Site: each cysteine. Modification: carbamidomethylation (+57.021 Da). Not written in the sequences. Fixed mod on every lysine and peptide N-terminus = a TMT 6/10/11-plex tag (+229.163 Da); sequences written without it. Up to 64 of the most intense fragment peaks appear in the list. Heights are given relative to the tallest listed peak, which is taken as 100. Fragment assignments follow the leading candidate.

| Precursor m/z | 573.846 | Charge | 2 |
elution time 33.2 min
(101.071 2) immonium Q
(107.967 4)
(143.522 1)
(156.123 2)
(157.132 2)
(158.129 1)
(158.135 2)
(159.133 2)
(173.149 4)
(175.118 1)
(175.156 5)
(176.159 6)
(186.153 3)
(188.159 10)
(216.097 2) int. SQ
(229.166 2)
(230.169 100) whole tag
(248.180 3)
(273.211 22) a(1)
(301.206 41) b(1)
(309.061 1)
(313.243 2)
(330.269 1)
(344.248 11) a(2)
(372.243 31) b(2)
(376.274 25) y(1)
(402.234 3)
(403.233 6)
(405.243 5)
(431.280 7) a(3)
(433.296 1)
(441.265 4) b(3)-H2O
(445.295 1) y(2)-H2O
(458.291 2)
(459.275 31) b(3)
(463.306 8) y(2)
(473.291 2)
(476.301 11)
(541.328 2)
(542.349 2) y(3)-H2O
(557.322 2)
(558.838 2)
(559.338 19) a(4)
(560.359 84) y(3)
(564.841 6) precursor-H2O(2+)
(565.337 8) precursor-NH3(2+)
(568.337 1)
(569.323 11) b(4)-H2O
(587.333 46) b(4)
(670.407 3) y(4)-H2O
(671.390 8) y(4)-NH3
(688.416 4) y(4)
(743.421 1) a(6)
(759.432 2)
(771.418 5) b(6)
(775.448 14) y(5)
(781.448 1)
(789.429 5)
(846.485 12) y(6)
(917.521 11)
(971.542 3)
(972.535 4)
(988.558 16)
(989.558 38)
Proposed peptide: AASQPSK
Confidence: high, 99%
Lower-ranked matches: none
Calculated monoisotopic mass: 1145.6810 Da
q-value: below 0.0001
From protein: Treacle protein (Tcof1, O08784)
Protein positions: 916-922
Measured neutral mass: 1145.677 Da

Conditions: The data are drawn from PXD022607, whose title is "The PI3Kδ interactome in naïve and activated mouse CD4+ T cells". The sample material stems from Mus musculus. Sample conditions: material: CD4+ T cell blasts; extract: streptavidin affinity purification; mixed: p110δ-AviTag vs control pull-down, unstimulated vs TCR-stimulated. Protease: trypsin. The instrument was Q Exactive Plus, and the fragmentation method was HCD.